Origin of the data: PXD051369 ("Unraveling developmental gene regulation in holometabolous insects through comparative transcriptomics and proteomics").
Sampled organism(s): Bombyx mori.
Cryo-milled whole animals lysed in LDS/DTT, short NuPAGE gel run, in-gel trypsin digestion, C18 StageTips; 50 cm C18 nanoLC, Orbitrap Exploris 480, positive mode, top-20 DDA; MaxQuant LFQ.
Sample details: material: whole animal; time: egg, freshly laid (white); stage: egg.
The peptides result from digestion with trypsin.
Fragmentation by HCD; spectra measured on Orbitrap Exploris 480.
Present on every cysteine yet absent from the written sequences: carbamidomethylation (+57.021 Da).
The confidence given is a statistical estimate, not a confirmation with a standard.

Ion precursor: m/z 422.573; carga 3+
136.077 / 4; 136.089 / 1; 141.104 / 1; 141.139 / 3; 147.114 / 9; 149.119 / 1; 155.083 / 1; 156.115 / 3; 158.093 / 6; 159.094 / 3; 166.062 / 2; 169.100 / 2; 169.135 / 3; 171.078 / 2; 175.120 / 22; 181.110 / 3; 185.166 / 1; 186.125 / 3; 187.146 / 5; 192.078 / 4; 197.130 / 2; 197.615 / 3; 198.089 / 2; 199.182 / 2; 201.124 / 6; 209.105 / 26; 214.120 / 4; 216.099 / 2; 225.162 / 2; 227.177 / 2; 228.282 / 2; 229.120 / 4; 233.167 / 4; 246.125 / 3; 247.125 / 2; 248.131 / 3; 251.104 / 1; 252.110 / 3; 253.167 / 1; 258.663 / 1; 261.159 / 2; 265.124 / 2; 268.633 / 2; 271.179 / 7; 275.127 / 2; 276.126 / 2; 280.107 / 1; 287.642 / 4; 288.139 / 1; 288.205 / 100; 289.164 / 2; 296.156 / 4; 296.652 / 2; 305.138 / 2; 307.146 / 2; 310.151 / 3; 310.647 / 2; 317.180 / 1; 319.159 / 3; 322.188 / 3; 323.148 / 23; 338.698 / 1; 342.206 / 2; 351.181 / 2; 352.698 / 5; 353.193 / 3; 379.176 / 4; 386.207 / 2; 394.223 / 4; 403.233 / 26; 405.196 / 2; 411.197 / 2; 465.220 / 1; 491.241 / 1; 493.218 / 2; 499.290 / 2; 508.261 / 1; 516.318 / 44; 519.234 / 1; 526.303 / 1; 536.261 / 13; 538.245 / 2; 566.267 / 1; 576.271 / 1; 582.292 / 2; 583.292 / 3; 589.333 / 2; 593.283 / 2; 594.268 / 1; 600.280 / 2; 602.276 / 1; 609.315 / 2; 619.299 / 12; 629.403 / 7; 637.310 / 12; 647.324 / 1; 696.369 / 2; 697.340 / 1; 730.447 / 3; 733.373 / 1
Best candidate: AHNVNTLLDLR
Confidence: confident, 99%
Modified residues: none; Chemical formula: C54H92N18O17; Calculated mass: 1264.6888 Da; Explained intensity: 71%; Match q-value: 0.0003; Neutral mass: 1264.697 Da
Matched peaks: 175.12 is y1+, 288.21 is y2+, 403.23 is y3+, 516.32 is y4+, 258.66 is y4++, 629.40 is y5+, 730.45 is y6+, 209.11 is b2+, 323.15 is b3+, 536.26 is b5+, 268.63 is b5++, 637.31 is b6+, 319.16 is b6++, 158.09 is y1-NH3+, 271.18 is y2-NH3+, 386.21 is y3-NH3+, 499.29 is y4-NH3+, 305.14 is b3-H2O+, 519.23 is b5-NH3+, 619.30 is b6-H2O+, 310.15 is b6-H2O++, 310.65 is b6-NH3++, 733.37 is b7-NH3+, 181.11 is a2+, 609.32 is a6+, 186.13 is internal-NV-CO, 198.09 is internal-NT-H2O, 199.18 is internal-LL-CO, 201.12 is internal-LD-CO, 214.12 is internal-NV, 216.10 is internal-NT, 227.18 is internal-LL, 229.12 is internal-LD, 252.11 is internal-HN, 342.21 is internal-LLD, 351.18 is internal-HNV, 465.22 is internal-HNVN